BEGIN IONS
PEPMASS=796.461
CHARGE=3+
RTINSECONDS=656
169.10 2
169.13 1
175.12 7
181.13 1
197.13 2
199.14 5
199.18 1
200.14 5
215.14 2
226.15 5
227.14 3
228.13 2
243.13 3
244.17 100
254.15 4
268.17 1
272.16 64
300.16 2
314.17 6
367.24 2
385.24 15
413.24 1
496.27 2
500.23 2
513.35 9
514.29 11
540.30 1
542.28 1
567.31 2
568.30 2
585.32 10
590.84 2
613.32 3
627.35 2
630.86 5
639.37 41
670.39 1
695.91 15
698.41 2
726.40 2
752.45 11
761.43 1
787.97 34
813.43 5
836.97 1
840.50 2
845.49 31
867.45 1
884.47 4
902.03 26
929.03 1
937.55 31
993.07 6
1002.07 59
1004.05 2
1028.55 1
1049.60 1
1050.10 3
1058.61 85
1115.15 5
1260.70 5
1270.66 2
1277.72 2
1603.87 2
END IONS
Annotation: 175.12 y1; 513.35 y4; 840.50 y7; 590.84 y10 2+; 1277.72 y11; 639.37 y11 2+; 695.91 y12 2+; 752.45 y13 2+; 787.97 y14 2+; 845.49 y15 2+; 902.03 y16 2+; 937.55 y17 2+; 1058.61 y19 2+; 1115.15 y20 2+; 272.16 b2; 385.24 b3; 514.29 b4; 585.32 b5; 698.41 b6; 813.43 b7; 884.47 b8; 1002.07 b18 2+; 1260.70 y11-NH3; 630.86 y11-NH3 2+; 836.97 y15-NH3 2+; 929.03 y17-NH3 2+; 1049.60 y19-H2O 2+; 1050.10 y19-NH3 2+; 254.15 b2-H2O; 367.24 b3-H2O; 496.27 b4-H2O; 567.31 b5-H2O; 244.17 a2; 215.14 internal IE-CO; 226.15 internal KP; 243.13 internal IE; 300.16 internal ALD; 314.17 internal IEA; 413.24 internal LDAI
Rank 1: [Carbamidomethyl]-TLIEALDAILPPSRPTEKPLR (fair, 70%)
Observed mass: 2386.361 Da

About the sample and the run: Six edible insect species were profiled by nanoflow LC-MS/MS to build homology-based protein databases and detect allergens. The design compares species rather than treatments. Sample details: material: dried whole insect powder. Digestion enzyme: trypsin. Acquired on Q Exactive HF.